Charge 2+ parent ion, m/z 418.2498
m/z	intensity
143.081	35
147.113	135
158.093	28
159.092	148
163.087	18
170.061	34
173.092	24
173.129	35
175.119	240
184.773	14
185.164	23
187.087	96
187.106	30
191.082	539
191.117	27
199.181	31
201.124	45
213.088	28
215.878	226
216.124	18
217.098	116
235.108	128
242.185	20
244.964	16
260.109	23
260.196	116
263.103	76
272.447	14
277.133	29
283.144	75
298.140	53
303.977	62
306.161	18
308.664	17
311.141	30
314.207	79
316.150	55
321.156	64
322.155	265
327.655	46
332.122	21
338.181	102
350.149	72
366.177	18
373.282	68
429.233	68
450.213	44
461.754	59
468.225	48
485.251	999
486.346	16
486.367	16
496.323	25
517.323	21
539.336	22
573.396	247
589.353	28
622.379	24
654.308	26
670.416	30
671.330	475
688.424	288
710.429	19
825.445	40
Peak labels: {"y1": 147.11, "y2": 260.20, "y3": 373.28, "y4": 486.37, "y5": 573.40, "y6": 688.42, "b2": 263.10, "y2-H2O": 242.19, "y6-H2O": 670.42, "b3-H2O": 332.12, "a2": 235.11}
Best match: FDSLLLK
Confidence: confident
Alternative assignments: none in contention
Mods: none | Calculated monoisotopic mass: 834.4851 Da | Order not shown by the fragments: none

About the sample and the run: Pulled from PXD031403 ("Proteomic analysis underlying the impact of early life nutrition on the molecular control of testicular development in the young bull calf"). The origin of the sample is Bos taurus. Experimental condition: material: testes parenchyma. Protease: trypsin. Fragmentation by HCD; spectra measured on Q Exactive.